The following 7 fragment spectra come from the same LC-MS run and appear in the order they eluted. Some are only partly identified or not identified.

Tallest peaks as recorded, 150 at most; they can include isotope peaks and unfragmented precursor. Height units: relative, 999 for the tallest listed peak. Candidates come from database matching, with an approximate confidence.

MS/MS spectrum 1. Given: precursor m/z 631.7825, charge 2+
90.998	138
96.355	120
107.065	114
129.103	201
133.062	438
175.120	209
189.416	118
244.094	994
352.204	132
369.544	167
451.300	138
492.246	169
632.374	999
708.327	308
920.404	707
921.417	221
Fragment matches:
175.120 y1
244.094 b2
492.246 y4
708.327 y6
920.404 y8
Candidate: DQVPDTDSETR - 99%

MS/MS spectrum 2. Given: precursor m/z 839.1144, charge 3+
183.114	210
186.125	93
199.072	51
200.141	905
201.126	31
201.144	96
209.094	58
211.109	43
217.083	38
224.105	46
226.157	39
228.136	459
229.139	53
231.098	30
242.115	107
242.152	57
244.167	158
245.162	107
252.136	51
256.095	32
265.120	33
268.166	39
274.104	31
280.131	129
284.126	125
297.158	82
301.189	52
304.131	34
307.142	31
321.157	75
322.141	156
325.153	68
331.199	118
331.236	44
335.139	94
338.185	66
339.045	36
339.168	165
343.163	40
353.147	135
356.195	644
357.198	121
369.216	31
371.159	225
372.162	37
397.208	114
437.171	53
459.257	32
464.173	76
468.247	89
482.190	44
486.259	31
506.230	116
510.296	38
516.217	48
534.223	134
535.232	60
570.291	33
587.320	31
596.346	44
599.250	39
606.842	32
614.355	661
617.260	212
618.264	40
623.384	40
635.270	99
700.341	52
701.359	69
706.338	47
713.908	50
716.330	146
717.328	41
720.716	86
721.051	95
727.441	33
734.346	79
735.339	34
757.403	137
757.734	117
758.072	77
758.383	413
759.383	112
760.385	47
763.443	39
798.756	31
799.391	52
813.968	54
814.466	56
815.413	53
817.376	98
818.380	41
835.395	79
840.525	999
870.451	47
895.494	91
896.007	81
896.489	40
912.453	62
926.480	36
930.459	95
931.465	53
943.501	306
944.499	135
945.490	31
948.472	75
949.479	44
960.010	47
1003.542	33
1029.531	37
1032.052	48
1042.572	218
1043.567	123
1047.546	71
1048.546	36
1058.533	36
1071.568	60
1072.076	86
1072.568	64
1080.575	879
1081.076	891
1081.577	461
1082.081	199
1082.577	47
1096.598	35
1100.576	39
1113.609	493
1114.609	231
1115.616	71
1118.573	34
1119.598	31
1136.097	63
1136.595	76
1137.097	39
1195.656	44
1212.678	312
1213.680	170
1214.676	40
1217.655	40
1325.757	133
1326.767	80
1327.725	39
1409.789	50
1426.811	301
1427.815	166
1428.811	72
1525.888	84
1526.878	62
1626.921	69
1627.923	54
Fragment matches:
183.114 int TV-H2O
199.072 int SE-H2O
200.141 a2
201.126 int TV
201.144 a2+i
211.109 b2-NH3
217.083 int SE
224.105 int PGS-H2O
226.157 y2-H2O
228.136 b2
229.139 b2+i
242.115 int PGS
242.152 int LQ
244.167 y2
256.095 int GSE-H2O
265.120 int YT
274.104 int GSE
331.199 y3
338.185 b3-H2O
339.168 b3-NH3
356.195 b3
357.198 b3+i
371.159 int PGSE
372.162 int PGSE+i
437.171 int GSEY
459.257 y4
534.223 int PGSEY
570.291 y5-NH3
587.320 y5
606.842 y11²⁺
635.270 int PGSEYT
701.359 y6
713.908 y13²⁺
720.716 y20³⁺
721.051 y20³⁺+i
758.383 y7
759.383 y7+i
760.385 y7+2i
763.443 y14²⁺
813.968 y15²⁺
814.466 y15²⁺+i
895.494 y16²⁺
926.480 y8-NH3
943.501 y8
944.499 y8+i
1003.542 y18²⁺
1032.052 y19²⁺
1042.572 y9
1043.567 y9+i
1071.568 y20-H2O²⁺
1072.076 y20-H2O²⁺+i
1072.568 y20-H2O²⁺+2i
1080.575 y20²⁺
1081.076 y20²⁺+i
1081.577 y20²⁺+2i
1082.081 y20²⁺+3i
1113.609 y10
1114.609 y10+i
1115.616 y10+2i
1136.097 y21-NH3²⁺
1136.595 y21-NH3²⁺+i
1137.097 y21-NH3²⁺+2i
1195.656 y11-NH3
1212.678 y11
1213.680 y11+i
1214.676 y11+2i
1325.757 y12
1326.767 y12+i
1409.789 y13-NH3
1426.811 y13
1427.815 y13+i
1428.811 y13+2i
1525.888 y14
1526.878 y14+i
1626.921 y15
1627.923 y15+i
Candidate: NLQPGSEYTVTLVAVK[Carbamidomethyl]GNQQSPK - 75%

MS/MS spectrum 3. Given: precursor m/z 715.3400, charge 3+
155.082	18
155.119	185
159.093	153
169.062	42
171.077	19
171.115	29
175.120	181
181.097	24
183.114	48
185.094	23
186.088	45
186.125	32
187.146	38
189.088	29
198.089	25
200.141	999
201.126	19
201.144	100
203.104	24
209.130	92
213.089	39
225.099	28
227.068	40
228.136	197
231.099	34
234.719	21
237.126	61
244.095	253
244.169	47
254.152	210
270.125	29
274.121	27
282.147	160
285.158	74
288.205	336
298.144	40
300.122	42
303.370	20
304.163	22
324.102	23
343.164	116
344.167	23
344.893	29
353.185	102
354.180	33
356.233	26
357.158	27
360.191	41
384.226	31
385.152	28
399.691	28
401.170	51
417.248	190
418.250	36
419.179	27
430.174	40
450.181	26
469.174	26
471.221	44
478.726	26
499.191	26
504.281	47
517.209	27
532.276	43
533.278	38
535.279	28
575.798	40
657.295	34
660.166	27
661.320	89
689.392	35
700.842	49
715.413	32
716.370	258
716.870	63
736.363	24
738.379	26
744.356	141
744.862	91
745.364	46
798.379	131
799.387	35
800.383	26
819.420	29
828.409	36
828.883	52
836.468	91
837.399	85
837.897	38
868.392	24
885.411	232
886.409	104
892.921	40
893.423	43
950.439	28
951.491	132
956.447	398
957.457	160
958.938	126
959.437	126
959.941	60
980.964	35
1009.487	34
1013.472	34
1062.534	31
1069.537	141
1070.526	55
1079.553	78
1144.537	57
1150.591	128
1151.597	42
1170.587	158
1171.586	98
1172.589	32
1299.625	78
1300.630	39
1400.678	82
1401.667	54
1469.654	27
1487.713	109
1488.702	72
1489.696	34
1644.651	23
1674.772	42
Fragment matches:
159.093 imm(W)
171.077 int ST-H2O
175.120 y1
189.088 int ST
200.141 a2
201.144 a2+i
203.104 int TE-CO
209.130 y3²⁺
213.089 int TE-H2O
225.099 int SH
228.136 b2
231.099 int TE
244.095 int DQ
274.121 int WS
304.163 y2
343.164 b3
344.167 b3+i
399.691 y6²⁺
417.248 y3
418.250 y3+i
419.179 int STET
430.174 int DQW
469.174 int SHED
471.221 b4
478.726 y8²⁺
517.209 int DQWS
532.276 y4
535.279 y9²⁺
657.295 b5
661.320 y5
700.842 y12²⁺
744.356 y13²⁺
744.862 y13²⁺+i
745.364 y13²⁺+2i
798.379 y6
799.387 y6+i
800.383 y6+2i
828.883 y14-NH3²⁺
837.399 y14²⁺
837.897 y14²⁺+i
868.392 y7-NH3
885.411 y7
886.409 y7+i
892.921 y15-NH3²⁺
893.423 y15-NH3²⁺+i
950.439 y16-NH3²⁺
956.447 y8
957.457 y8+i
958.938 y16²⁺
959.437 y16²⁺+i
959.941 y16²⁺+2i
1069.537 y9
1170.587 y10
1171.586 y10+i
1172.589 y10+2i
1299.625 y11
1300.630 y11+i
1400.678 y12
1487.713 y13
Candidate: [Carbamidomethyl]-AVDQWSTETIASHEDIER - 70%

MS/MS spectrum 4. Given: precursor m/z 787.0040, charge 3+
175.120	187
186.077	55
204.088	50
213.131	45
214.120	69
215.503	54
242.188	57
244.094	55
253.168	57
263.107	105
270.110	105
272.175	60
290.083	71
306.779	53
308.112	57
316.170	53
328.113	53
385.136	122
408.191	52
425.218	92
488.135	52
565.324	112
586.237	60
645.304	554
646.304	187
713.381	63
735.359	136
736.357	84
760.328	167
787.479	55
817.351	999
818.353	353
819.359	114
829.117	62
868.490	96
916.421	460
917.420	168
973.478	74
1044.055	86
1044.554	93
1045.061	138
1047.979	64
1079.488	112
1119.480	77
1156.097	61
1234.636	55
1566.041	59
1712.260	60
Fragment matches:
175.120 y1
270.110 int GPD
290.083 int C[Carbamidomethyl]E
316.170 b3-NH3
385.136 int GPDD
408.191 y3-NH3
425.218 y3
645.304 y5
646.304 y5+i
735.359 b6
736.357 b6+i
760.328 y6
817.351 y7
818.353 y7+i
819.359 y7+2i
916.421 y8
917.420 y8+i
1079.488 y9
1119.480 b10
Candidate: GKFC[Carbamidomethyl]EIGPDDC[Carbamidomethyl]YVGDGYSYR as its M+1 isotope - 90%

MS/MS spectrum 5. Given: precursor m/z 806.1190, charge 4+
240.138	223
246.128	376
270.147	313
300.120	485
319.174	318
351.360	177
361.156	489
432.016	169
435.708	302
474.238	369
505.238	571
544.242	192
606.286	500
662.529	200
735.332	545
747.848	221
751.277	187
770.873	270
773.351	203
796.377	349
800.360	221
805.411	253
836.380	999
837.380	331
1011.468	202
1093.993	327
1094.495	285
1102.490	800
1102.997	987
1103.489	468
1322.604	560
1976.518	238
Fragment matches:
300.120 int PSD
319.174 y3
361.156 b3
474.238 b4
505.238 y5
544.242 int PSDPF
606.286 y6
735.332 y7
773.351 b7
836.380 y8
837.380 y8+i
1093.993 y21-NH3²⁺
1094.495 y21-NH3²⁺+i
1102.490 y21²⁺
1102.997 y21²⁺+i
1322.604 y13
Candidate: TVC[Carbamidomethyl]LPSDPFPSGTEC[Carbamidomethyl]HISGWGVTETGEGSR as its M+1 isotope - 90%

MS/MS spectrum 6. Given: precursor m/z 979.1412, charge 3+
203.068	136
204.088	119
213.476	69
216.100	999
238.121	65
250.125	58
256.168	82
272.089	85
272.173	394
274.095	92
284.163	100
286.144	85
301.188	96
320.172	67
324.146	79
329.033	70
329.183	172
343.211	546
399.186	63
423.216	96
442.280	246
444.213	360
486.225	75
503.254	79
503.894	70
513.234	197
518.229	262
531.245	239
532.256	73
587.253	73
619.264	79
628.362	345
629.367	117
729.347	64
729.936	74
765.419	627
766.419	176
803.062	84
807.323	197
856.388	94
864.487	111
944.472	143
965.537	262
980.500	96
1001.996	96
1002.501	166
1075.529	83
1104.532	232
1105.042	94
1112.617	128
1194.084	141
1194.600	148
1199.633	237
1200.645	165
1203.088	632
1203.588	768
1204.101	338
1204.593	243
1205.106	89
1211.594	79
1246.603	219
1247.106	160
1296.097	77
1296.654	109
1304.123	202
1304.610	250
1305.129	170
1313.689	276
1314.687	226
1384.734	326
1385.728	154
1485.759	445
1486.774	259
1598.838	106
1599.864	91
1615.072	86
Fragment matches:
203.068 int DS
216.100 b2
272.173 y2
286.144 int GLD
301.188 a3
324.146 int HW
329.183 b3
343.211 y3
423.216 int VHW
442.280 y4
444.213 b4
513.234 b5-H2O
518.229 int PTGFD
531.245 b5
628.362 y5
629.367 y5+i
729.347 b7
765.419 y6
766.419 y6+i
864.487 y7
944.472 y17²⁺
965.537 y8
1001.996 y18²⁺
1002.501 y18²⁺+i
1075.529 y19²⁺
1112.617 y9
1194.084 y22-H2O²⁺
1199.633 y10
1200.645 y10+i
1203.088 y22²⁺
1203.588 y22²⁺+i
1246.603 y23²⁺
1247.106 y23²⁺+i
1296.654 y11-NH3
1304.123 y24²⁺
1313.689 y11
1314.687 y11+i
1384.734 y12
1385.728 y12+i
1485.759 y13
1486.774 y13+i
1598.838 y14
Candidate: [Carbamidomethyl]-TGLDSPTGFDSSDITANSFTVHWVAPR - 75%

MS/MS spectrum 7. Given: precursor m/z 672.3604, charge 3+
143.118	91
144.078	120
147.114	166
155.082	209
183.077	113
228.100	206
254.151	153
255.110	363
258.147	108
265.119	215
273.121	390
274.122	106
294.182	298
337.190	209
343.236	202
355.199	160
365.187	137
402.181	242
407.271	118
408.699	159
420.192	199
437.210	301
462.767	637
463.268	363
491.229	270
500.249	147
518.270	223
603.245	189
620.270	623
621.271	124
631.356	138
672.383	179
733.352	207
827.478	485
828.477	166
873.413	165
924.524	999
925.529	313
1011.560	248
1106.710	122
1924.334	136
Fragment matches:
144.078 a1
147.114 y1
155.082 int PG
254.151 int PGV
255.110 b2-H2O
258.147 int GLS
265.119 int TY
273.121 b2
274.122 b2+i
294.182 y2
355.199 int GLSP
402.181 b3-H2O
407.271 y3
420.192 b3
462.767 y8²⁺
463.268 y8²⁺+i
491.229 b4
603.245 b5-NH3
620.270 b5
621.271 b5+i
733.352 b6
827.478 y7
828.477 y7+i
873.413 b8-H2O
924.524 y8
925.529 y8+i
1011.560 y9
Candidate: [Carbamidomethyl]-NTFAEITGLSPGVTYLFK - 75%

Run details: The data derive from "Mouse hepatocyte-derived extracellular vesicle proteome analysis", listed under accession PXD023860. The sample is from Mus musculus. EVs from 48 h serum-free AML12 conditioned medium by sequential centrifugation and double 100,000 g ultracentrifugation; Rapigest lysis, reduction, alkylation, trypsin digestion; nanoLC-MS/MS on Q Exactive, positive mode, top-10 DDA, m/z 400-1600. Conditions of this sample: strain: AML12; material: extracellular vesicles from hepatocyte conditioned medium; genotype: wild type; medium: serum-free medium; time: 48 h conditioning; extract: ultracentrifugation EV pellet. Cleaved with trypsin. The mass spectrometer used for acquisition was Q Exactive.